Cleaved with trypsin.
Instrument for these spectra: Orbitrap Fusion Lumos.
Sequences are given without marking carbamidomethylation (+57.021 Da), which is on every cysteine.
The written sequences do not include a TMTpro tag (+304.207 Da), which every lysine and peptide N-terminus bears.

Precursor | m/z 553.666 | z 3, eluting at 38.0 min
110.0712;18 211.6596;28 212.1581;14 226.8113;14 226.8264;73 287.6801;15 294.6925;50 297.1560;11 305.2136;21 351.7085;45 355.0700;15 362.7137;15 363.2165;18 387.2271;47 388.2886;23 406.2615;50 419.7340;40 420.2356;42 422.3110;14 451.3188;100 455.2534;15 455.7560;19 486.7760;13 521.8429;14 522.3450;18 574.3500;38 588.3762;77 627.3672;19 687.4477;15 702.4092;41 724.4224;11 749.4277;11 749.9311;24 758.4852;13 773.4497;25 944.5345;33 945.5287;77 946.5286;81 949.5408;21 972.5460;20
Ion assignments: 110.07: H immonium; 294.69: y2++; 297.16: int. PAQ; 305.21: intact tag; 406.26: b1+; 451.32: y1+; 574.35: b3+; 588.38: y2+; 627.37: y9++; 687.45: y3+; 702.41: b4+; 758.49: y4+; 773.45: b5+; 972.55: b7+
Plausible peptides:
1. TPAQAQAVHK (very strong, 99%)
PTMs: only the fixed ones | Calculated monoisotopic mass: 1657.9761 Da | Matched intensity: 40% | Bond coverage: 8 of 9